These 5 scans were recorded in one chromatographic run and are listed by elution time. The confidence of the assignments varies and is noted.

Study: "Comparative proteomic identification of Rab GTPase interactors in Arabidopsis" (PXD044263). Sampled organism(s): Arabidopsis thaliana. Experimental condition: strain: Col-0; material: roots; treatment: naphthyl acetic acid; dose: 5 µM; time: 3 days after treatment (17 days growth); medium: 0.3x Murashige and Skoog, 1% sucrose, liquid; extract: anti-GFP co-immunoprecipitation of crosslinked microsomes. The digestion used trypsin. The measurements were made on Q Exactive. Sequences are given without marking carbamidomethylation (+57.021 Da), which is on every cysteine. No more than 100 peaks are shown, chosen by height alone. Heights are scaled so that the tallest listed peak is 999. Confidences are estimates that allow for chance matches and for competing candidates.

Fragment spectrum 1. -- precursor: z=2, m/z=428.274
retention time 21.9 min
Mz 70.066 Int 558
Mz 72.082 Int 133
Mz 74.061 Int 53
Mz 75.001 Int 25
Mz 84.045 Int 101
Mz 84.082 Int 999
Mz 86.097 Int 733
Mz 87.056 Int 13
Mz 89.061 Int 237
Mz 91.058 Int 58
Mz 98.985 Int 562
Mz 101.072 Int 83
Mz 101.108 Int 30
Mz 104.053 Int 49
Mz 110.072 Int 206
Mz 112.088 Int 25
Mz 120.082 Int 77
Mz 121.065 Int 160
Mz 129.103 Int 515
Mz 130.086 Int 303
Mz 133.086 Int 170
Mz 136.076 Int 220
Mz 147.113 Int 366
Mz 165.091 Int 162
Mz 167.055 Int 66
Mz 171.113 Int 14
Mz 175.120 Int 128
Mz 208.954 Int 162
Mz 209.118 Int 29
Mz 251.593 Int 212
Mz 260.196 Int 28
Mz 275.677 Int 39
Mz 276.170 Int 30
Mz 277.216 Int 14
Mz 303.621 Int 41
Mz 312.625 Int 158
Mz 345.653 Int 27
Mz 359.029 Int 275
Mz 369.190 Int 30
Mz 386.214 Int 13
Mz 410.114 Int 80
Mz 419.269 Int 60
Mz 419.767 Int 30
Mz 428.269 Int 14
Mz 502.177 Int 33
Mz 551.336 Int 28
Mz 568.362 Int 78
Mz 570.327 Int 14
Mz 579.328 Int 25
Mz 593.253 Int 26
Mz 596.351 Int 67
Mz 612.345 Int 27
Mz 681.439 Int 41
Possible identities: none found
Neutral mass: 854.533 Da

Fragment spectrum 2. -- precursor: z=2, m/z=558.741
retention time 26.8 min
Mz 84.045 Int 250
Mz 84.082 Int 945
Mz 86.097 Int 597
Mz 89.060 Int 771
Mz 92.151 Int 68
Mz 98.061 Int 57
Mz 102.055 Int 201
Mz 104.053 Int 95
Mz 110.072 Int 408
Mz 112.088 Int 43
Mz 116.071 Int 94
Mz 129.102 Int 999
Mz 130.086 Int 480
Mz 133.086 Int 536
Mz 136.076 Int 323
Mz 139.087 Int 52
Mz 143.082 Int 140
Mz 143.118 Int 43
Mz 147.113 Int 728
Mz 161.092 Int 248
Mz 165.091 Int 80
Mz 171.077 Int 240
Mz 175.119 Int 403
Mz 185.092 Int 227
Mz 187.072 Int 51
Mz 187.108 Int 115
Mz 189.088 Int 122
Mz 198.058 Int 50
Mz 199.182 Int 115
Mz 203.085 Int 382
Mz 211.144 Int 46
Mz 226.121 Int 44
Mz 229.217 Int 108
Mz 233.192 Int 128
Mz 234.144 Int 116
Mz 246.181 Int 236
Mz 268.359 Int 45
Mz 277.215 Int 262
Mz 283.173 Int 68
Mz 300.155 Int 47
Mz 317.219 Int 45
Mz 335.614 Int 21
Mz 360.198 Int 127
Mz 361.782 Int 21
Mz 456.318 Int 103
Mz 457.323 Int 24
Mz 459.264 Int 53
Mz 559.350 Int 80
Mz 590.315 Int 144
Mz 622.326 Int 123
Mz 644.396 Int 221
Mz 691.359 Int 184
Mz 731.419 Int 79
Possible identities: unknown
Neutral mass: 1115.467 Da

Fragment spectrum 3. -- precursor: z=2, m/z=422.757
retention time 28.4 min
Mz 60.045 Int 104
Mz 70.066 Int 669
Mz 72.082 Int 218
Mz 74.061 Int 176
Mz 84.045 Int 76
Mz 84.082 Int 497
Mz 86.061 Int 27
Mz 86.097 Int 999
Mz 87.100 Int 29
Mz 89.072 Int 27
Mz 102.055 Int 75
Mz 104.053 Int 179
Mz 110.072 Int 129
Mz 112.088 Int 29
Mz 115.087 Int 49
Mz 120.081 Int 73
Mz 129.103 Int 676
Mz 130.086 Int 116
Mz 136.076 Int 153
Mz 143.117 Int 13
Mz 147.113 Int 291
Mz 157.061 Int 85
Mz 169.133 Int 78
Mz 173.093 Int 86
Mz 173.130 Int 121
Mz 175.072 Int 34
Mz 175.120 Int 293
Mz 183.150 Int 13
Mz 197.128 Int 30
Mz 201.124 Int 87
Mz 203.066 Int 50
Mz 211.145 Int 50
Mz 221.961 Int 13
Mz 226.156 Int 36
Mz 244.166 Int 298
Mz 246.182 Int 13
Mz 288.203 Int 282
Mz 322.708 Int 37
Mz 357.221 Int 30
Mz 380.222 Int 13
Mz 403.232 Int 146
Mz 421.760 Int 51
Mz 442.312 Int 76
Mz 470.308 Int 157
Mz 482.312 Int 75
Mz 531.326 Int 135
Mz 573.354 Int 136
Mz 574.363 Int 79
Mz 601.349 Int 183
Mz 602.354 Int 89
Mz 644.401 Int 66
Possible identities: unassigned
Neutral mass: 843.499 Da

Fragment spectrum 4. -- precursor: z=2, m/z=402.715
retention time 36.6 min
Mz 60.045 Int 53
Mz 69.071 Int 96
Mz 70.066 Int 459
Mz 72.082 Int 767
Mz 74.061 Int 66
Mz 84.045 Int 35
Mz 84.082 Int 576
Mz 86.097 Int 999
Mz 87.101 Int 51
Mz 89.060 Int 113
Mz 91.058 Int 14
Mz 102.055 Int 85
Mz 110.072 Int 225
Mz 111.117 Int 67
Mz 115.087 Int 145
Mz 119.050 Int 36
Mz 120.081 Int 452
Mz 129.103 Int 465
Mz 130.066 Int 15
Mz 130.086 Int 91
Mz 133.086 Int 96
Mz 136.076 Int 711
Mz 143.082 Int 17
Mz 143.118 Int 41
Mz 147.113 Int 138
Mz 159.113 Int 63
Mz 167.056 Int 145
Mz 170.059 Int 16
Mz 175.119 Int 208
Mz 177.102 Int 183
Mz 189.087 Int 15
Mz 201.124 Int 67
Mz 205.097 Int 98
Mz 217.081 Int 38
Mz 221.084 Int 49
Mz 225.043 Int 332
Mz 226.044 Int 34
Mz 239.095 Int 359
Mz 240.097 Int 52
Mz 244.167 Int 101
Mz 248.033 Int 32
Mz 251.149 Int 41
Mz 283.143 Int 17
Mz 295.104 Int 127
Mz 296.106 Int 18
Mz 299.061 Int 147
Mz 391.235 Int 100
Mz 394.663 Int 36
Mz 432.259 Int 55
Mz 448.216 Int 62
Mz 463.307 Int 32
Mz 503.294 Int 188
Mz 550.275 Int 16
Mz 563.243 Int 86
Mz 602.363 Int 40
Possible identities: unidentified
Neutral mass: 803.415 Da

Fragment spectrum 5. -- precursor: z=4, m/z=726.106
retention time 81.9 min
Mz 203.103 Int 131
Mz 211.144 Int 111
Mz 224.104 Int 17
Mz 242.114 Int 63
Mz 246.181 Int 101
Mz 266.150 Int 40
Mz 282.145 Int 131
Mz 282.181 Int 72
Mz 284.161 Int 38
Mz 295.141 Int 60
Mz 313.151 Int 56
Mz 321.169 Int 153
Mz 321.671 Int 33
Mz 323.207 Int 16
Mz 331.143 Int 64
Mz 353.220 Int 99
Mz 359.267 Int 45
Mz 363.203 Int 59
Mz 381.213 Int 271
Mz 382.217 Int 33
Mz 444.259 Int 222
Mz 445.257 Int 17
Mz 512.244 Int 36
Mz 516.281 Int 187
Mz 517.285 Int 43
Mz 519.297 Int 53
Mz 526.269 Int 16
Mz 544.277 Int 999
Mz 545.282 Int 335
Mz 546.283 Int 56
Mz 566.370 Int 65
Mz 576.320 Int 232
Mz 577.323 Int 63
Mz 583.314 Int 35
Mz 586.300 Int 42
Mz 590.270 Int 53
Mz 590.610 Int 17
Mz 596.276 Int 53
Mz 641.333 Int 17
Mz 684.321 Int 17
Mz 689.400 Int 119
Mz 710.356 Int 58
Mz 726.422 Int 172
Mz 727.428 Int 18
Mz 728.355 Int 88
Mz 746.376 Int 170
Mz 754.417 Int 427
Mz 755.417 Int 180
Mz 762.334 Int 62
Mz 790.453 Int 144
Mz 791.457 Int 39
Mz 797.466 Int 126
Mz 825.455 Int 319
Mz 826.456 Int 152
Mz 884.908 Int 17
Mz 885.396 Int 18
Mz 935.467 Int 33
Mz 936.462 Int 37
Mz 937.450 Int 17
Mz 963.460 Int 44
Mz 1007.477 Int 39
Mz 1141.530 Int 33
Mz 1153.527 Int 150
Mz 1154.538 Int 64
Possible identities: unidentified
Neutral mass: 2900.395 Da